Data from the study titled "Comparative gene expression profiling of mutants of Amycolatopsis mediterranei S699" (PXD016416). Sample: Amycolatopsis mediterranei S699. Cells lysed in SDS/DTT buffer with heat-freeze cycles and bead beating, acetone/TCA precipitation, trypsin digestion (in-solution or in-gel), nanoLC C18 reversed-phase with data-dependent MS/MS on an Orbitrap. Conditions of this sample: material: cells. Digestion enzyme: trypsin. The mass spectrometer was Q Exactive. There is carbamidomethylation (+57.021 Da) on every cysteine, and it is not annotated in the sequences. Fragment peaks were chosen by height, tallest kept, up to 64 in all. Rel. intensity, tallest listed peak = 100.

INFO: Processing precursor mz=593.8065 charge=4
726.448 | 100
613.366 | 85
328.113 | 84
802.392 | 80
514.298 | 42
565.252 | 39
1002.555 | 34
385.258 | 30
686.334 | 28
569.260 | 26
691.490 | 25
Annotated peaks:
y3 +PLR: 385.258
y4 +E: 514.298
y5 +V: 613.366
y6 +L: 726.448
y8 +FE: 1002.555
b8: 802.392
b11 2+ +PDD: 565.252
internal PDD: 328.113
Top hit: SHHNVGGLPDDLQFELVEPLR
Probability: 0.90
Other candidates: none
PTMs: none; Intensity explained: 86%; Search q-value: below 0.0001; From protein: GMP synthase [glutamine-hydrolyzing] (guaA, A0A9R0NRH7); Organism: Amycolatopsis mediterranei; Neutral mass: 2371.197 Da; Residues whose order the peaks leave open: S1-L8, P9-D11, L12-Q13, F14-E15, P19-R21